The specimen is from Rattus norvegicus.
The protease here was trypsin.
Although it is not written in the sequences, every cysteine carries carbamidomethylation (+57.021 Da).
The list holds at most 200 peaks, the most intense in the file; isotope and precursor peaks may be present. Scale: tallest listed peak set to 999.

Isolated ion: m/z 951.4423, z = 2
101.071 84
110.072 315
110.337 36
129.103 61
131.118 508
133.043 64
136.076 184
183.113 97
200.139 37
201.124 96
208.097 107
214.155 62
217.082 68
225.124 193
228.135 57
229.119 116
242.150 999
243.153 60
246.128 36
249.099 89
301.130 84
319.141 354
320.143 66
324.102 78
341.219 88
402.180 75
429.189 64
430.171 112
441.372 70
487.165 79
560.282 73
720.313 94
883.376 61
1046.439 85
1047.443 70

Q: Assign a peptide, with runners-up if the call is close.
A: LQVEDTGIYYCLQHY
Match probability: 99%

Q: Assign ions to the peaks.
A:
  101.071 immonium Q
  110.072 immonium H
  133.043 immonium C(cam)
  136.076 immonium Y
  200.139 int. QV-CO
  201.124 int. VE-CO
  214.155 a2
  217.082 int. DT
  225.124 b2-NH3
  228.135 int. QV
  229.119 int. VE
  242.150 b2
  243.153 b2 iso1
  301.130 y2-H2O
  319.141 y2
  320.143 y2 iso1
  324.102 int. YC
  341.219 b3
  402.180 int. CLQ
  429.189 y3-H2O
  430.171 y3-NH3
  487.165 int. YYC
  560.282 y4
  720.313 y5
  883.376 y6
  1046.439 y7
  1047.443 y7 iso1

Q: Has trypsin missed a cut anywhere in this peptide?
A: No site was missed.